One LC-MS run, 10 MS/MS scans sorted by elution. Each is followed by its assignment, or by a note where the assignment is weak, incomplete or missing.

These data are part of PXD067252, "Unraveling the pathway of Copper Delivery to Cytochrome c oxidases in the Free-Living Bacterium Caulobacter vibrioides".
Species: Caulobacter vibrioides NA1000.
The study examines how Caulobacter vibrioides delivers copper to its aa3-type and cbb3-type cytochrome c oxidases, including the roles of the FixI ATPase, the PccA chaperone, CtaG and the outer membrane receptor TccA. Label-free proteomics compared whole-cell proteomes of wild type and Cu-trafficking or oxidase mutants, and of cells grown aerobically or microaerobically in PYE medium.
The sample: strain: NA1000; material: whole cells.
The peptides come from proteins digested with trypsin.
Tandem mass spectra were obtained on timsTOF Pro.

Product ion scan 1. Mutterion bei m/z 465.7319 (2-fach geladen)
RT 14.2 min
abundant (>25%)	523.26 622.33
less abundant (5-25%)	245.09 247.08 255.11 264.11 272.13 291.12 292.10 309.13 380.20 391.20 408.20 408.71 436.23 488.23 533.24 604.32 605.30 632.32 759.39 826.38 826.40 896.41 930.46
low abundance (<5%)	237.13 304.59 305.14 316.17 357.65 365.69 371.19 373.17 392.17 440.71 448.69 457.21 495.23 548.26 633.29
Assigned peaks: 436.23 [y3], 523.26 [y4], 622.33 [y5], 759.39 [y6], 380.20 [y6++], 408.71 [y7++], 309.13 [b3], 408.20 [b4], 495.23 [b5], 272.13 [y2-NH3], 604.32 [y5-H2O], 605.30 [y5-NH3], 371.19 [y6-H2O++], 292.10 [b3-NH3], 457.21 [parent-NH3++], 237.13 [HV internal]
Assignment: NGHVSFNR
Probability correct: 0.99
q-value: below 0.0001

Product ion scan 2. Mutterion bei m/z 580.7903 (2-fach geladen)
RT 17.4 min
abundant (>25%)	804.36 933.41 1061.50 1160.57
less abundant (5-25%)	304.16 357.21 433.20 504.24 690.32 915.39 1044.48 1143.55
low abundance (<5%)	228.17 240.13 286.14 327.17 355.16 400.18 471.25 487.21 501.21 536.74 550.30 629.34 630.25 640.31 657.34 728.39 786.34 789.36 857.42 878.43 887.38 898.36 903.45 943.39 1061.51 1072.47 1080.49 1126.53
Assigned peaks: 304.16 [y2], 433.20 [y3], 504.24 [y4], 690.32 [y5], 804.36 [y6], 933.41 [y7], 1061.50 [y8], 228.17 [b2], 357.21 [b3], 471.25 [b4], 657.34 [b5], 728.39 [b6], 857.42 [b7], 487.21 [y4-NH3], 786.34 [y6-H2O], 915.39 [y7-H2O], 1044.48 [y8-NH3], 640.31 [b5-NH3], 629.34 [a5], 1160.57 [parent]
Assignment: VKENWAEER
Probability correct: 0.99
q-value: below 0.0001

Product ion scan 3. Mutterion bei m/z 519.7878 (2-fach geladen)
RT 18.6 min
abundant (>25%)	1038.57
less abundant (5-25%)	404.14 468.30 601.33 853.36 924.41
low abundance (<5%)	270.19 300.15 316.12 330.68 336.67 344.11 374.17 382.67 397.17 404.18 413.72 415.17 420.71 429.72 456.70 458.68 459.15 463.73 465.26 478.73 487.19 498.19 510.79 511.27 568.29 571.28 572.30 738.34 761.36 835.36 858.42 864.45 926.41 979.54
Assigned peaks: 571.28 [y5], 336.67 [y6++], 270.19 [b2], 468.30 [b4], 864.45 [b8], 510.79 [parent-H2O++], 511.27 [parent-NH3++], 1038.57 [parent]
Assignment: RLPTPPSDR
Probability correct: 0.90
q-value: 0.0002

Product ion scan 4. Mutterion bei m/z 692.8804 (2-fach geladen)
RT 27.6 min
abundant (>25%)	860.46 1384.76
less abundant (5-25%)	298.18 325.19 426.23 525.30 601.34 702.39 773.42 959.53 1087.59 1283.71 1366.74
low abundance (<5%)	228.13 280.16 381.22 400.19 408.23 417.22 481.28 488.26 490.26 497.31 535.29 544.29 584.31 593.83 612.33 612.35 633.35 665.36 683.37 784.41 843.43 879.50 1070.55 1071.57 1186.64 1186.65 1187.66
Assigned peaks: 417.22 [y3], 488.26 [y4], 601.34 [y5], 702.39 [y6], 773.42 [y7], 860.46 [y8], 959.53 [y9], 1087.59 [y10], 544.29 [y10++], 1186.65 [y11], 593.83 [y11++], 1283.71 [y12], 298.18 [b3], 426.23 [b4], 525.30 [b5], 612.33 [b6], 683.37 [b7], 784.41 [b8], 400.19 [y3-NH3], 584.31 [y5-NH3], 843.43 [y8-NH3], 1070.55 [y10-NH3], 535.29 [y10-H2O++], 633.35 [y12-H2O++], 280.16 [b3-H2O], 408.23 [b4-H2O], 665.36 [b7-H2O], 879.50 [b9-H2O], 497.31 [a5], 1384.76 [parent], 228.13 [VQ internal], 325.19 [PVQ internal], 1187.66 [y11 isotope]
Assignment: TPVQVSATLANQR
Probability correct: 0.99
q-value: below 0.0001

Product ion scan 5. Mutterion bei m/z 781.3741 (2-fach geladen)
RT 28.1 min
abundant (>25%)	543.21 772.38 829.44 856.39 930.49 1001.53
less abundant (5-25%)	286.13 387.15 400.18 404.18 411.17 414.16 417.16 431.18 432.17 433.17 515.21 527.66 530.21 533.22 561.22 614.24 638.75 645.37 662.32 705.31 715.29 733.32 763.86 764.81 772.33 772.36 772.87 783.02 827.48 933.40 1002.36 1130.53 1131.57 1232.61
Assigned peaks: 829.44 [y7], 930.49 [y8], 1001.53 [y9], 432.17 [b5], 561.22 [b6], 543.21 [b6-H2O], 614.24 [b7-H2O], 715.29 [b8-H2O], 404.18 [a5], 533.22 [a6], 417.16 [DATE internal]
Assignment: GSDATEATPSLEEVR
Probability correct: 0.90
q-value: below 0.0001

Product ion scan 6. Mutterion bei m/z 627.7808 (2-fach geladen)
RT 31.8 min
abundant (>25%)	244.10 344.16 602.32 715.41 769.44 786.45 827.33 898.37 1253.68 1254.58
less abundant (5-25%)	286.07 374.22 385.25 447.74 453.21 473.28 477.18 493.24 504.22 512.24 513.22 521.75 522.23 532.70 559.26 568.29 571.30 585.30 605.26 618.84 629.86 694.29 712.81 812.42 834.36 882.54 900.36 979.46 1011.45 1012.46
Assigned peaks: 522.23 [y4], 827.33 [y7], 898.37 [y8], 1011.45 [y9], 244.10 [b2], 504.22 [y4-H2O], 605.26 [y5-CH4SO], 834.36 [y8-CH4SO], 568.29 [b6-H2O], 1012.46 [y9 isotope]
Assignment: GWIASAM[Oxidation]DMEK
Probability correct: 0.80
Lower-ranked matches: GWIASAMDM[Oxidation]EK, probability 0.10

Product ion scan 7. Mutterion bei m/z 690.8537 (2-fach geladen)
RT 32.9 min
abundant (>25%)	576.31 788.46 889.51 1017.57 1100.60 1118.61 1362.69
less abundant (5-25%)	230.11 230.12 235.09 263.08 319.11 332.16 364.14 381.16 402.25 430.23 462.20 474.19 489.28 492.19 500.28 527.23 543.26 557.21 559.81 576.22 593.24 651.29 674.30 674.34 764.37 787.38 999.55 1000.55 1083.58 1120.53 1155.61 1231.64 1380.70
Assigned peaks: 402.25 [y3], 489.28 [y4], 576.31 [y5], 788.46 [y7], 889.51 [y8], 1017.57 [y9], 1118.61 [y10], 559.81 [y10++], 263.08 [b2], 364.14 [b3], 492.19 [b4], 593.24 [b5], 500.28 [y9-H2O++], 1100.60 [y10-H2O], 1231.64 [y11-H2O], 474.19 [b4-H2O], 576.22 [b5-NH3], 674.30 [b6-H2O], 787.38 [b7-H2O], 235.09 [a2], 1380.70 [parent], 230.11 [TQ internal], 430.23 [TQTV internal], 462.20 [MTQT internal]
Assignment: MMTQTVLSSVQR
Probability correct: 0.99
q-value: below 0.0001

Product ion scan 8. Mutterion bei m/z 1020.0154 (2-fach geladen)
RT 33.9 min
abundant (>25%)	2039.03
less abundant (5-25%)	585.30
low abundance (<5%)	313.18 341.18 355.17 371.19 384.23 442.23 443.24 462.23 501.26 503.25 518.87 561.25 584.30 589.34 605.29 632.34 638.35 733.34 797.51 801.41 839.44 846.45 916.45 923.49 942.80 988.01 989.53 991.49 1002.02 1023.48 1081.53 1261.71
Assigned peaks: 503.25 [y4], 1023.48 [y9], 313.18 [b4], 384.23 [b5], 584.30 [b7], 988.01 [parent-CH4SO++]
Assignment: AAGIAAEVYLGTSGM[Oxidation]KPQMK
Probability correct: 0.85
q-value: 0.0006

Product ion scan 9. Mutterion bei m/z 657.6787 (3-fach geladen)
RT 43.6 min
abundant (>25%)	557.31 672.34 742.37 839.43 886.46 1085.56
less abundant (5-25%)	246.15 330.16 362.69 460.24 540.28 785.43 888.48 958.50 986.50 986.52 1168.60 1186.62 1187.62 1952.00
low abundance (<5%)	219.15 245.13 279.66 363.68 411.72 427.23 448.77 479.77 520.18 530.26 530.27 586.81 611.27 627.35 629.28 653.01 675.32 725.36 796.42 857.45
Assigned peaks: 246.15 [y2], 460.24 [y4], 557.31 [y5], 672.34 [y6], 785.43 [y7], 886.46 [y8], 629.28 [b5], 742.37 [b6], 839.43 [b7], 986.50 [b8], 1085.56 [b9], 1186.62 [b10], 540.28 [y5-NH3], 611.27 [b5-H2O], 725.36 [b6-NH3], 362.69 [b6-H2O++], 1168.60 [b10-H2O], 330.16 [a3], 958.50 [a8], 245.13 [PF internal]
Assignment: EDLRDLPFVTIDPVDAR
Probability correct: 0.99
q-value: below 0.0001

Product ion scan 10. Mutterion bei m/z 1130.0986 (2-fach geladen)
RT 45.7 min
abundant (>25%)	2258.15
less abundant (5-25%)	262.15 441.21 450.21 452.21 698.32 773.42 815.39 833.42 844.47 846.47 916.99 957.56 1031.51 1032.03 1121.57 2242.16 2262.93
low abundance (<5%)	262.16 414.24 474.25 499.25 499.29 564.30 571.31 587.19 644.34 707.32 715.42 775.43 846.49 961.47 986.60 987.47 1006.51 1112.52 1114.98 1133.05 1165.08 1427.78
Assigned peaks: 262.15 [y2], 450.21 [y4], 773.42 [y7], 844.47 [y8], 957.56 [y9], 1427.78 [y13], 815.39 [b8-NH3], 1121.57 [parent-NH3++]
Assignment: VVDNGTFVNNLEIAPILGMSR
Probability correct: 0.90
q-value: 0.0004